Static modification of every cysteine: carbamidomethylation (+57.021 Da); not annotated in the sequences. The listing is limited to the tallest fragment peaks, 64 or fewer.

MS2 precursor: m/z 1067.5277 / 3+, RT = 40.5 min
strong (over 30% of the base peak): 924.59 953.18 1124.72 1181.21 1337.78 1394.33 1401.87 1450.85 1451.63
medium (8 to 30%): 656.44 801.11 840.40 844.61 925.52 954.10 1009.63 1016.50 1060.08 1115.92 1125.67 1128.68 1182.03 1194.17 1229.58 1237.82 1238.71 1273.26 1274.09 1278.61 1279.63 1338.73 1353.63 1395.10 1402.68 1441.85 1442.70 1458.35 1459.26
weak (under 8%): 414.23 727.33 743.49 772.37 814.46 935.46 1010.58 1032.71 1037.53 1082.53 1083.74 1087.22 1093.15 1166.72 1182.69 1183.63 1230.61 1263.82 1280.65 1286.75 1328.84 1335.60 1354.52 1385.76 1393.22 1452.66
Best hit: DGIIQEALIETIGCSGMTHSAAMASEILPGK (99%)
Formula: C135H226N36O47S3; Calculated monoisotopic mass: 3199.5563 Da; Error: +1.5 ppm; Share of listed intensity explained: 68%; Bonds covered: 17 of 30; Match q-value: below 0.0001; Taxon: Eubacterium limosum
Annotated peaks: 414.23 (y4), 656.44 (y6 or b6), 727.33 (b7), 743.49 (y7), 772.37 (y15++), 801.11 (y16++ or b15++), 814.46 (y8), 840.40 (b8), 844.61 (y17++), 924.59 (y18++), 935.46 (b9-H2O), 953.18 (y19++), 1009.63 (y20++), 1016.50 (y10), 1060.08 (y21++), 1082.53 (b10), 1093.15 (b21++), 1124.72 (y22++), 1128.68 (b22++), 1166.72 (b11-NH3), 1181.21 (y23++), 1194.17 (b23++), 1229.58 (b24++), 1237.82 (y24++), 1273.26 (b25++ or y25++), 1278.61 (b12-H2O), 1279.63 (b12-H2O M+1), 1335.60 (b13-H2O), 1337.78 (y26++ or b26++), 1353.63 (b13), 1354.52 (b13 M+1), 1394.33 (b27++), 1401.87 (y27++), 1441.85 (b28-H2O++), 1450.85 (b28++), 1458.35 (y28++)

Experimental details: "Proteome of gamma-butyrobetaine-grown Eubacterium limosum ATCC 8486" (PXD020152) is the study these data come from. The sample was taken from Eubacterium limosum. Proteins were digested with trypsin. Instrument: Orbitrap Fusion. Fragment masses are of low resolution, good to about 0.5 m/z.